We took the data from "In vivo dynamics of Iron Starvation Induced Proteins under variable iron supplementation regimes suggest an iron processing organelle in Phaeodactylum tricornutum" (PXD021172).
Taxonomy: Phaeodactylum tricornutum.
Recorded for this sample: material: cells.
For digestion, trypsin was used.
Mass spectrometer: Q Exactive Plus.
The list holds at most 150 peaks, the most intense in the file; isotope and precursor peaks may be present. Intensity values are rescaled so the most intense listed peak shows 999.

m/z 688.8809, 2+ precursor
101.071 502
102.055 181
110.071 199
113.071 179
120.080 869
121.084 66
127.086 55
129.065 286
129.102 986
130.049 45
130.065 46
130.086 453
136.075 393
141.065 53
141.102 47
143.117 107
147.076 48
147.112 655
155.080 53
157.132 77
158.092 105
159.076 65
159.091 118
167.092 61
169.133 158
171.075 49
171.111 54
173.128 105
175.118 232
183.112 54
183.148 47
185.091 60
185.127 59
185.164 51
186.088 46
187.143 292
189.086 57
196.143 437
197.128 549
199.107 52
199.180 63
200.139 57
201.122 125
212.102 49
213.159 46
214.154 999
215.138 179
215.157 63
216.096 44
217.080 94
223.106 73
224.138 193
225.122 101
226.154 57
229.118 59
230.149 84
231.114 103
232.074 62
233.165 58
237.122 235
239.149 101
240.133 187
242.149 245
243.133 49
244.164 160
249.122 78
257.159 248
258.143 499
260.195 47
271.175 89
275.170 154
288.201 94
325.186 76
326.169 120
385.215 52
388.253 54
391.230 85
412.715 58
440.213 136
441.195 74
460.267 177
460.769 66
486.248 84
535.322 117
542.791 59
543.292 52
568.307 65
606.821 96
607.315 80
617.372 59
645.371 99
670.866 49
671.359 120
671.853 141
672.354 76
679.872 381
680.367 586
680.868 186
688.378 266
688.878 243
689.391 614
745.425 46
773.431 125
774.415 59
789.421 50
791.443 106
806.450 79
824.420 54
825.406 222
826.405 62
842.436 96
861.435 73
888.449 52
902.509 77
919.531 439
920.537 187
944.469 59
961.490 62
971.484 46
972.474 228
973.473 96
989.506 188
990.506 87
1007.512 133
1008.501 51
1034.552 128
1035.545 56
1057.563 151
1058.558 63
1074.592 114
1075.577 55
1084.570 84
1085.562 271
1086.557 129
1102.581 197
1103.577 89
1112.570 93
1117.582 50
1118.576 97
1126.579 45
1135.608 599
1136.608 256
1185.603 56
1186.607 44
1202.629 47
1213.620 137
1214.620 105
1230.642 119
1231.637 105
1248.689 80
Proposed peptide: QITDIRDFLQK (0.99)
Modified residues: none; Elemental formula: C61H101N17O19; Intensity explained: 64%; Cleavages seen: 9 of 10; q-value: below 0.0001; Protein: 60S ribosomal protein L38 (PTTT1_LOCUS52155, A0A8J9T735); Position in protein: 4-14; Organism: Phaeodactylum tricornutum; Observed mass: 1375.747 Da; Residues the ladder does not order: R6-D7
Interpreted peaks: a1 at 101.071; F immonium at 120.080; F immonium+i at 121.084; y1-H2O at 129.102; y1-NH3 at 130.086; y1 at 147.112; internal IT-CO at 187.143; internal TD-CO at 189.086; internal IT-H2O at 197.128; internal DI-CO at 201.122; a2 at 214.154; internal IT at 215.138; a2+i at 215.157; internal TD at 217.080; b2-H2O at 224.138; b2-NH3 at 225.122; internal DI at 229.118; b2 at 242.149; y2-H2O at 257.159; y2-NH3 at 258.143; y2 at 275.170; b3-H2O at 325.186; b3-NH3 at 326.169; internal DIR at 385.215; y3 at 388.253; b7-H2O²⁺ at 412.715; b4-H2O at 440.213; b4-NH3 at 441.195; y7²⁺ at 460.267; y7²⁺+i at 460.769; b8-H2O²⁺ at 486.248; y4 at 535.322; b9-H2O²⁺ at 542.791; b9-H2O²⁺+i at 543.292; y9²⁺ at 568.307; b10-H2O²⁺ at 606.821; b10-NH3²⁺ at 607.315; p-H2O²⁺ at 679.872; p-NH3²⁺ at 680.367; p-NH3²⁺+i at 680.868; p²⁺ at 688.878; y6-NH3 at 789.421; y6 at 806.450; b7-H2O at 824.420; b7-NH3 at 825.406; b7-NH3+i at 826.405; b7 at 842.436; y7-NH3 at 902.509; y7 at 919.531; y7+i at 920.537; b8-H2O at 971.484; b8-NH3 at 972.474; b8-NH3+i at 973.473; b8 at 989.506; b8+i at 990.506; y8 at 1034.552; a9 at 1074.592; b9-H2O at 1084.570; b9-NH3 at 1085.562; b9-NH3+i at 1086.557; b9 at 1102.581; b9+i at 1103.577; y9-NH3 at 1118.576; y9 at 1135.608; y9+i at 1136.608; b10-NH3 at 1213.620; b10-NH3+i at 1214.620; b10 at 1230.642; b10+i at 1231.637; y10 at 1248.689